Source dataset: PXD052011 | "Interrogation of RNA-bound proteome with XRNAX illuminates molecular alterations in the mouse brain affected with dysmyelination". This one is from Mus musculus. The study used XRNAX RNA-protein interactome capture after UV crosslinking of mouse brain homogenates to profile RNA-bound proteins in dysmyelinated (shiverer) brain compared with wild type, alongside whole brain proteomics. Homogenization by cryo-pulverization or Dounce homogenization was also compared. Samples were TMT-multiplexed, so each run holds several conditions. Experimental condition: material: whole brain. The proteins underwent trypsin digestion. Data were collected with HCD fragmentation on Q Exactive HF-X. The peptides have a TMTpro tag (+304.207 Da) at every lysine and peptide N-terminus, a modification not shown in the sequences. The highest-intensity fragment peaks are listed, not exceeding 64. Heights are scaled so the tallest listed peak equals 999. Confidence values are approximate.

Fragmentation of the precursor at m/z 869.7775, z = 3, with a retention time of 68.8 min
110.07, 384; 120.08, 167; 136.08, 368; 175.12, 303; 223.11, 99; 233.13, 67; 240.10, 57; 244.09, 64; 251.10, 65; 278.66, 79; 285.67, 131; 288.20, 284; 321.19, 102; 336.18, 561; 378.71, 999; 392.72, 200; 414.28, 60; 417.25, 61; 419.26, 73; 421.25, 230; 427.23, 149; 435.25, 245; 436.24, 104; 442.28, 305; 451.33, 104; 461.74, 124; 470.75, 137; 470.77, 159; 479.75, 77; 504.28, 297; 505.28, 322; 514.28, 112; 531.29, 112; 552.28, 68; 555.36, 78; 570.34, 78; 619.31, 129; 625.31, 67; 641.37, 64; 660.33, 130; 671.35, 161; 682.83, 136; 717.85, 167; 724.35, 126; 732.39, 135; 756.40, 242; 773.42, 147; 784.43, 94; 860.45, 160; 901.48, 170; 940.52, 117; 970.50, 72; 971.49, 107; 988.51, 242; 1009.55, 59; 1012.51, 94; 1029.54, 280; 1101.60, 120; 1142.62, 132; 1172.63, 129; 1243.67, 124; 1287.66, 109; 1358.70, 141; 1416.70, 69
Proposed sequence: NHDLSSYQDTIQQLENELR (99%)
Mods: only the fixed ones; Mass error: +8.0 ppm; Share of listed intensity explained: 50%; Backbone bonds with an ion: 17 of 18; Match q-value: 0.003; Source protein: Neurofilament medium polypeptide (Nefm, P08553); Termini: one end was not made by the enzyme; Residues the ladder does not order: Y7-Q8
Assigned peaks: imm H 110.07, imm Y 136.08, y1 175.12, int(SY-CO) 223.11, int(QD) 244.09, int(SY) 251.10, b2^2 278.66, y2 288.20, b3^2 336.18, b4^2 392.72, y3 417.25, b1 419.26, b5-H2O^2 427.23, b5^2 436.24, b6-H2O^2 470.75, b6^2 479.75, y4 531.29, b7-H2O^2 552.28, b8^2 625.31, y5 660.33, b3 671.35, b9^2 682.83, b10-H2O^2 724.35, y6-NH3 756.40, y6 773.42, b4 784.43, y7 901.48, y8-NH3 1012.51, y8 1029.54, y9 1142.62, y10 1243.67, y11 1358.70